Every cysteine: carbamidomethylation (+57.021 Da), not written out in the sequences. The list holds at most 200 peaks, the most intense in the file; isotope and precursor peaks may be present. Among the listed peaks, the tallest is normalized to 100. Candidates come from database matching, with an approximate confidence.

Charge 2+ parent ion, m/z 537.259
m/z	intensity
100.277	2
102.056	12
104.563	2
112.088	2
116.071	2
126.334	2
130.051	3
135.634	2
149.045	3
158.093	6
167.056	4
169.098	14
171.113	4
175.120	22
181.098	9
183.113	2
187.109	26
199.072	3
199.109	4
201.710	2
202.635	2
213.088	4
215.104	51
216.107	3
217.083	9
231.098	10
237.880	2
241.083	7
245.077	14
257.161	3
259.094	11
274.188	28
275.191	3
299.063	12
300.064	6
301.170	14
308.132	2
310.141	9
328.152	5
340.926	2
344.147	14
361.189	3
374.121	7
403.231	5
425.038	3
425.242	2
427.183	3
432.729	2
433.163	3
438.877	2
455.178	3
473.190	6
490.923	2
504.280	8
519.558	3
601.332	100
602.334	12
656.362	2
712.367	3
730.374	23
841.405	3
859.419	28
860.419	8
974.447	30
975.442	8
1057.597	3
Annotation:
102.056  imm. E
112.088  imm. R-NH3
158.093  y_1-NH3
171.113  internal-PT-CO
175.120  y_1
181.098  internal-PT-H2O
187.109  a_2
199.109  internal-PT
213.088  internal-TE-H2O
215.104  b_2
216.107  b_2 isotope
217.083  internal-DE-CO
231.098  internal-TE
241.083  internal-EE-H2O
245.077  internal-DE
257.161  y_2-NH3
259.094  internal-EE
274.188  y_2
275.191  y_2 isotope
301.170  y_5^2
310.141  internal-EPT-H2O
328.152  internal-EPT
344.147  b_3
374.121  internal-DEE
403.231  y_3
455.178  b_4-H2O
473.190  b_4
504.280  y_4
601.332  y_5
602.334  y_5 isotope
712.367  y_6-H2O
730.374  y_6
841.405  y_7-H2O
859.419  y_7
860.419  y_7 isotope
974.447  y_8
975.442  y_8 isotope
Proposed peptides:
  VDEEPTEVR - high
Modifications: none; Molecular formula: C44H72N12O19; Theoretical neutral mass: 1072.5037 Da; Share of listed intensity explained: 84%; Cleavages seen: 8 of 8; Measured neutral mass: 1072.503 Da

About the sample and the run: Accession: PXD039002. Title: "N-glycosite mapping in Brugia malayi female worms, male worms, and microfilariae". The analysed material came from Brugia malayi. The study maps N-linked glycosylation sites across the proteome of the filarial parasite Brugia malayi at three host stages: adult female worms, adult male worms and microfilariae. Tryptic peptides were deglycosylated with PNGase F in 18O water, either without enrichment (total) or after Fbs1-GYR enrichment of N-glycopeptides. Each stage sample was a pooled lysate analysed in technical triplicate. Sample details: material: whole worms; time: adult male; treatment: PNGase F deglycosylation in 18O water; extract: total tryptic peptides (no enrichment). The proteins had been digested by trypsin. Instrument for these spectra: Q Exactive.